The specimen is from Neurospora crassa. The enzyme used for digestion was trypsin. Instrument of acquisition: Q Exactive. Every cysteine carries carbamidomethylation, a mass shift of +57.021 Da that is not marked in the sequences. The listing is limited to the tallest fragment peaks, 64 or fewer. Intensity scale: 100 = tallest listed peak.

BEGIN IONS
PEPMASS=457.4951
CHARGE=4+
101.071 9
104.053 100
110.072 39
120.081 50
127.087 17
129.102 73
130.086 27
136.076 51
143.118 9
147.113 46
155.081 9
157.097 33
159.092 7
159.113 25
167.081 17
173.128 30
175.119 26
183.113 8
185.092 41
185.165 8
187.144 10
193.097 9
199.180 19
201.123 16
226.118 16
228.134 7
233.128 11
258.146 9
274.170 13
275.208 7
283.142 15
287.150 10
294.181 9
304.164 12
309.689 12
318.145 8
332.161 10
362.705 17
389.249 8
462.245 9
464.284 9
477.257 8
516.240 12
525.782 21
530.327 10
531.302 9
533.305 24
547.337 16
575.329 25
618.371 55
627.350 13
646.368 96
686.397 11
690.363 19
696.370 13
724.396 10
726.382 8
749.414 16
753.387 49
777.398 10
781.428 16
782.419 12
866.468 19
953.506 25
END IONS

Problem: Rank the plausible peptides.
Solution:
* FRGTLAMPSIGYGSNKK - confident, 99%

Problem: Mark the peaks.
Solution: 104.053 imm M | 120.081 imm F | 129.102 y1-H2O | 130.086 y1-NH3 | 136.076 imm Y | 147.113 y1 | 157.097 internal PS-CO | 167.081 internal PS-H2O | 173.128 internal SI-CO | 183.113 internal SI-H2O | 185.092 internal PS | 201.123 internal SI | 258.146 internal SIG | 275.208 y2 | 287.150 b2-NH3 | 389.249 y3 | 462.245 b4 | 477.257 y9(2+) | 525.782 y10(2+) | 533.305 y5 | 547.337 a5 | 575.329 b5 | 618.371 a6 | 646.368 b6 | 696.370 y6 | 749.414 a7 | 753.387 y7 | 777.398 b7 | 866.468 y8 | 953.506 y9

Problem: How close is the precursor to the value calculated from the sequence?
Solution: The mass error is +0.2 ppm, as the calculated m/z is 457.4950.